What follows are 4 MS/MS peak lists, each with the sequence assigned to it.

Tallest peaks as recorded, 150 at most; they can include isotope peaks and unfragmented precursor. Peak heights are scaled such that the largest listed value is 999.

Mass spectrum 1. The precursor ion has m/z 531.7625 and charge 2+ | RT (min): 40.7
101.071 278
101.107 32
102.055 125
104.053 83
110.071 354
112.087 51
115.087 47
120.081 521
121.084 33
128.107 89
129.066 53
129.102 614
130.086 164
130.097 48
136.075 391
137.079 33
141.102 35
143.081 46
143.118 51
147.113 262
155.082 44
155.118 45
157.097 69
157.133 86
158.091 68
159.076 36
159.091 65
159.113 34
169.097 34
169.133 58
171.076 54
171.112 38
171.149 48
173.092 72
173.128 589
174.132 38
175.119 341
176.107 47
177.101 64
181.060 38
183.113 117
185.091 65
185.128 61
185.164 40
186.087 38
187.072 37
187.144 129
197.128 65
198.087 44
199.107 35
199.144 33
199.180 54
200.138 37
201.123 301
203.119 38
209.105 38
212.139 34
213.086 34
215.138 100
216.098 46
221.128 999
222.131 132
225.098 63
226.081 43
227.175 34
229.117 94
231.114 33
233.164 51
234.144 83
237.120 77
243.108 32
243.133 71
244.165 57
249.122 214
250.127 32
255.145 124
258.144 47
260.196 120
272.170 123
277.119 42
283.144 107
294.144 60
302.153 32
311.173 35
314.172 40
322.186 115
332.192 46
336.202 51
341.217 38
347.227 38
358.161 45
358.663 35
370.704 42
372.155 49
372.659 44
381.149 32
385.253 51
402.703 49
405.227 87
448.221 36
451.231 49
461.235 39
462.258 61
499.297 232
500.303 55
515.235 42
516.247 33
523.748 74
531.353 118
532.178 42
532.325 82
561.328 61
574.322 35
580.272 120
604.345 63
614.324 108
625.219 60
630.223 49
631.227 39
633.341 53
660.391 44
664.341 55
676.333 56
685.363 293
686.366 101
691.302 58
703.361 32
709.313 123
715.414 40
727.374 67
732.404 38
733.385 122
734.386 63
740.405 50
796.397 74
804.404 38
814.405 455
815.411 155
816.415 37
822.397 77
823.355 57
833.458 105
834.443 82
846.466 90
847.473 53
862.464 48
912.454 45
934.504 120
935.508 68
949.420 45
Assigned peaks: 147.113 = y1 +K | 332.192 = y3 +GQ | 461.235 = y4 +E | 574.322 = y5 +L | 703.361 = y6 +E | 949.420 = y8 +DM | 229.117 = b2 +LD | 129.102 = y1-H2O | 130.086 = y1-NH3 | 258.144 = y2-NH3 | 685.363 = y6-H2O | 201.123 = a2 | 101.071 = imm. Q | 101.107 = imm. K | 102.055 = imm. E | 104.053 = imm. M | 686.366 = y6-H2O 13C
Interpretation: LDMELEGQK [90%]
Mods: none; Formula: C44H75N11O17S; Measured neutral mass: 1061.510 Da

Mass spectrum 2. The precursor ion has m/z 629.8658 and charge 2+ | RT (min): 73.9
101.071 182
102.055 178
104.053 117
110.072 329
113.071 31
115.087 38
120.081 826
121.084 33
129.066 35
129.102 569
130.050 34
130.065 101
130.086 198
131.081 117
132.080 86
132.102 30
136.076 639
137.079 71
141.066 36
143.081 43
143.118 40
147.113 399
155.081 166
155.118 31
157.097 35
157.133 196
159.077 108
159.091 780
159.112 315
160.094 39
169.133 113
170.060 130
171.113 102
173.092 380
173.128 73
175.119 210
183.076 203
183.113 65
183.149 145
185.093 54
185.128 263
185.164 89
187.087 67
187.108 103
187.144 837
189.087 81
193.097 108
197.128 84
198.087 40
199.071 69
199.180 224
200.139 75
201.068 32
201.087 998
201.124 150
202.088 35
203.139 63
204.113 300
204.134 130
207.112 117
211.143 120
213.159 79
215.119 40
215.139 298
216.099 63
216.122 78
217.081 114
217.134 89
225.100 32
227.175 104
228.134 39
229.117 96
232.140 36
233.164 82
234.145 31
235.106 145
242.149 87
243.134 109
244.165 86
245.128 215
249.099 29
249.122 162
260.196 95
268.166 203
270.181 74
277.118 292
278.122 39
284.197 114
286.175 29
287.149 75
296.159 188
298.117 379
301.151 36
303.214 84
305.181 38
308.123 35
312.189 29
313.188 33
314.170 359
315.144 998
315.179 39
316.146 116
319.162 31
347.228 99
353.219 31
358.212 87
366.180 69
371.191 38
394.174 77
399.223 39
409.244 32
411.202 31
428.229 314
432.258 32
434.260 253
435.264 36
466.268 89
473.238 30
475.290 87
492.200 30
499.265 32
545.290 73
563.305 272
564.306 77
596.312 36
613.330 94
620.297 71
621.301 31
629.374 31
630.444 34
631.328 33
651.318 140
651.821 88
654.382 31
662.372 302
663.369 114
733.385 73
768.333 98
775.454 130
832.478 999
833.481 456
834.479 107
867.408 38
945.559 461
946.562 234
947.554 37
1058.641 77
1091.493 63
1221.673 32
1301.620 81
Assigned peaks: 147.113 = y1 +K | 260.196 = y2 +L | 347.228 = y3 +S | 434.260 = y4 +S | 563.305 = y5 +E | 662.372 = y6 +V | 775.454 = y7 +L | 832.478 = y8 +G | 945.559 = y9 +L | 1058.641 = y10 +I | 201.087 = b2 +EA | 314.170 = b3 +I | 129.102 = y1-H2O | 130.086 = y1-NH3 | 545.290 = y5-H2O | 183.076 = b2-H2O | 296.159 = b3-H2O | 409.244 = b4-H2O | 466.268 = b5-H2O | 102.055 = a1 | 173.092 = a2 | 286.175 = a3 | 270.181 = GLV internal | 284.197 = ILG internal | 399.223 = GLVE internal | 202.088 = b2 13C | 435.264 = y4 13C | 564.306 = y5 13C | 663.369 = y6 13C | 833.481 = y8 13C | 834.479 = y8 13C2 | 946.562 = y9 13C
Interpretation: EAILGLVESSLK [99%]
Mods: none; Formula: C56H99N13O19; Measured neutral mass: 1257.717 Da

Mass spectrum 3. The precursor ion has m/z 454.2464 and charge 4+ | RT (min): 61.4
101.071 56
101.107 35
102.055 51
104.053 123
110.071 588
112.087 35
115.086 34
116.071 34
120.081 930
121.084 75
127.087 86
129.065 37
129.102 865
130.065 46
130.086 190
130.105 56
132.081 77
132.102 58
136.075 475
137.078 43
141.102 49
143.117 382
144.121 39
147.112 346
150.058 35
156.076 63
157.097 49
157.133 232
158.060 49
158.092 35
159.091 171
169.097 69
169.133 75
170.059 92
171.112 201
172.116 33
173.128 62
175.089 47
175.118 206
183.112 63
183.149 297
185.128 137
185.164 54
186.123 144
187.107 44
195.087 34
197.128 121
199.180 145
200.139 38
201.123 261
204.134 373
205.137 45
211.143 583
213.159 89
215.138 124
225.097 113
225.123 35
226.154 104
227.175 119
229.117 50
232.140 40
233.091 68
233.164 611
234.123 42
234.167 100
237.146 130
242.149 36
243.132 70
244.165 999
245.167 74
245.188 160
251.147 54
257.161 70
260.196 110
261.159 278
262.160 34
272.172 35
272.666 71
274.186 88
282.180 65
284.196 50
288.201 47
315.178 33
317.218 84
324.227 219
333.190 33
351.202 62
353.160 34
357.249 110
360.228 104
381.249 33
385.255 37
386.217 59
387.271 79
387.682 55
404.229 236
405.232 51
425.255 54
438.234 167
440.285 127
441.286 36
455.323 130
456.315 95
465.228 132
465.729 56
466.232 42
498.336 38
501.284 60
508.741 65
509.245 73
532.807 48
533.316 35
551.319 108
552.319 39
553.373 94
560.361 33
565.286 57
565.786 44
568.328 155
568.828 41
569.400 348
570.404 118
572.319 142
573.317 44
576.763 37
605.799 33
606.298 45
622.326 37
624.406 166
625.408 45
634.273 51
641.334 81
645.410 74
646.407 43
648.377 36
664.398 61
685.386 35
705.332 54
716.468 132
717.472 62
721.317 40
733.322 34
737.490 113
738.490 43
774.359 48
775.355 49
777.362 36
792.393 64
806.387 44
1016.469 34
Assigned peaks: 147.112 = y1 +K | 204.134 = y2 +G | 317.218 = y3 +I | 792.393 = y7 | 465.228 = y8++ +H | 508.741 = y9++ +S | 565.286 = y10++ +L | 129.065 = b2 +AG | 257.161 = b3 +K | 404.229 = b4 +F | 501.284 = b5 +P | 251.147 = b5++ | 572.319 = b6 +A | 129.102 = y1-H2O | 130.086 = y1-NH3 | 186.123 = y2-H2O | 187.107 = y2-NH3 | 120.081 = b3-H2O++ | 386.217 = b4-H2O | 101.071 = a2 | 282.180 = PAL internal | 333.190 = GKF internal | 101.107 = imm. K | 102.055 = imm. E | 104.053 = imm. M | 110.071 = imm. H | 130.105 = y1-H2O 13C | 205.137 = y2 13C | 405.232 = b4 13C | 465.729 = y8++ 13C | 466.232 = y8++ 13C2 | 509.245 = y9++ 13C | 565.786 = y10++ 13C | 573.317 = b6 13C
Interpretation: AGKFPALLSHQESMIGK [99%]
Mods: none; Formula: C81H132N22O23S; Measured neutral mass: 1812.956 Da

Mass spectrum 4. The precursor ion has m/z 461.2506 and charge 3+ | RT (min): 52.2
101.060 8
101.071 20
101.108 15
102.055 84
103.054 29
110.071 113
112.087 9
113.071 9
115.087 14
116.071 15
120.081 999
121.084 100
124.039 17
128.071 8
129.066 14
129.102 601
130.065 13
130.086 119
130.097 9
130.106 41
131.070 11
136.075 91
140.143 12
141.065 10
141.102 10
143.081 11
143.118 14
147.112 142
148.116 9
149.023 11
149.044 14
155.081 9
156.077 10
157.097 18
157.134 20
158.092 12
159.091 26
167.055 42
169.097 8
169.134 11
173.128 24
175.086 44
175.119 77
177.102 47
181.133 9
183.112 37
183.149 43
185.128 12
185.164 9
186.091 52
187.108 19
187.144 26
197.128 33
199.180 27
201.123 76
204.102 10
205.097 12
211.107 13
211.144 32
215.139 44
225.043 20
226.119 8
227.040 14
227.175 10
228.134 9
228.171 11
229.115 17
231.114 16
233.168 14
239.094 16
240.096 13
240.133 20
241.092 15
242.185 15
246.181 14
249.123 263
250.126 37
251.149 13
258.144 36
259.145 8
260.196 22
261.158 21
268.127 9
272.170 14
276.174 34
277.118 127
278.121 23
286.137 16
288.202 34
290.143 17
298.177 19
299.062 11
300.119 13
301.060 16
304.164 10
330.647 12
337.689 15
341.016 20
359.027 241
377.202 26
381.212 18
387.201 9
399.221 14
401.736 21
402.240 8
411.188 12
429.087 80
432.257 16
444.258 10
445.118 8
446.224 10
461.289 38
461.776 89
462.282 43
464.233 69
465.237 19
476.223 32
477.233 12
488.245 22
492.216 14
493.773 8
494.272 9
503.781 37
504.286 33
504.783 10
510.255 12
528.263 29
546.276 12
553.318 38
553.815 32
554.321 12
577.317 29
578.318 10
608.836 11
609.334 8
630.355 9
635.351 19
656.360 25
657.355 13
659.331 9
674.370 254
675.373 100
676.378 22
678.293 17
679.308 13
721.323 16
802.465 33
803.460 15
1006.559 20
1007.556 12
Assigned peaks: 147.112 = y1 +K | 377.202 = y3 +TE | 464.233 = y4 +S | 577.317 = y5 +L | 674.370 = y6 +P | 337.689 = y6++ | 802.465 = y7 +K | 401.736 = y7++ | 1006.559 = y9 +GF | 503.781 = y9++ | 553.318 = y10++ +V | 277.118 = b2 +FE | 129.102 = y1-H2O | 130.086 = y1-NH3 | 258.144 = y2-H2O | 130.065 = y2-NH3++ | 446.224 = y4-H2O | 656.360 = y6-H2O | 608.836 = y11-H2O++ | 494.272 = b9-H2O++ | 249.123 = a2 | 157.097 = VG internal | 173.128 = LS-CO internal | 177.102 = GF-CO internal | 183.112 = LS-H2O internal | 183.149 = PL-CO internal | 201.123 = LS internal | 205.097 = GF internal | 211.144 = PL internal | 268.127 = EVG-H2O internal | 286.137 = EVG internal | 298.177 = PLS internal | 304.164 = VGF internal | 399.221 = PLST internal | 432.257 = VGFK internal | 528.263 = PLSTE internal | 101.108 = imm. K | 102.055 = imm. E | 120.081 = imm. F | 121.084 = imm. F 13C | 148.116 = y1 13C | 250.126 = a2 13C | 259.145 = y2-H2O 13C | 278.121 = b2 13C | 402.240 = y7++ 13C | 465.237 = y4 13C | 504.286 = y9++ 13C | 553.815 = y10++ 13C | 554.321 = y10++ 13C2 | 578.318 = y5 13C | 609.334 = y11-H2O++ 13C | 675.373 = y6 13C | 676.378 = y6 13C2 | 1007.556 = y9 13C
Interpretation: FEVGFKPLSTEK [99%]
Mods: none; Formula: C65H100N14O19; Measured neutral mass: 1380.730 Da

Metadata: Material from Drosophila melanogaster was analysed. The protease here was trypsin. The fragmentation method was HCD, and the measurements were made on Q Exactive.